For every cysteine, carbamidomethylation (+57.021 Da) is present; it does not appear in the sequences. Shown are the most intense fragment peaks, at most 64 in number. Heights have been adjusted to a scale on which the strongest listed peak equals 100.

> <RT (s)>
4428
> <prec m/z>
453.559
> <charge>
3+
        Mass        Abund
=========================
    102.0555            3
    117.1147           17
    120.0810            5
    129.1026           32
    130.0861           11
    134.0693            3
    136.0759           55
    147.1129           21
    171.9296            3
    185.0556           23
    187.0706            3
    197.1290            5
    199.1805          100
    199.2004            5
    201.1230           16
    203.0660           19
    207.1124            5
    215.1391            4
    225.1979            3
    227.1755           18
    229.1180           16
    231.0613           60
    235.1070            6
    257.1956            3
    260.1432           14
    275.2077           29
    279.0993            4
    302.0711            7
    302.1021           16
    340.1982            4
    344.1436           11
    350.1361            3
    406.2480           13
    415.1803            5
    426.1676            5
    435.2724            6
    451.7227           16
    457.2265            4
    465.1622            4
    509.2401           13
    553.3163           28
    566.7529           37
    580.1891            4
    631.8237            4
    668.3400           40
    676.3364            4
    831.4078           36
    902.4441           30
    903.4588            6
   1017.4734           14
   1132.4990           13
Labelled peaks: 120.0810 = imm. F | 129.1026 = y1-H2O | 130.0861 = y1-NH3 | 136.0759 = imm. Y | 147.1129 = y1 | 187.0706 = int DA | 199.1805 = a2 | 201.1230 = int ID-CO | 203.0660 = int DD-CO | 207.1124 = int AY-CO | 227.1755 = b2 | 229.1180 = int ID | 231.0613 = int DD | 235.1070 = int AY | 257.1956 = y2-H2O | 260.1432 = int MK | 275.2077 = y2 | 279.0993 = int YD | 344.1436 = int IDD | 350.1361 = int DAY | 406.2480 = y3 | 415.1803 = int IDDA | 426.1676 = int YDF | 451.7227 = y7 2+ | 457.2265 = b4 | 465.1622 = int DDAY | 509.2401 = y8 2+ | 553.3163 = y4 | 566.7529 = y9 2+ | 668.3400 = y5 | 831.4078 = y6 | 902.4441 = y7 | 1017.4734 = y8 | 1132.4990 = y9
Peptide: LIDDAYDFMKK, firm
Molecular formula: C62H95N13O19S
Monoisotopic mass: 1357.6588 Da
Share of listed intensity explained: 86%
Backbone bonds with an ion: 9 of 10
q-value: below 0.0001
From protein: Small ribosomal subunit protein uS2 (rpsB, A0A3Q8CAP0)
Residues: 49-59
Taxon: Liquorilactobacillus hordei
Neutral mass: 1357.655 Da

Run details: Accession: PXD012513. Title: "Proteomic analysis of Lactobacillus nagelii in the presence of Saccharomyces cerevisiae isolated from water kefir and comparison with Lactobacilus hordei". Label-free proteomics of water kefir lactic acid bacteria (Lactobacillus nagelii and Lactobacillus hordei) grown alone or in co-culture with Saccharomyces cerevisiae, to predict metabolic exchange between bacteria and yeast. Cultures were grown in water kefir medium for 10 h in triplicate; this dataset holds a single-culture L. hordei run. Protein cleavage by trypsin. For these measurements the instrument was Q Exactive HF and fragmentation was done by HCD.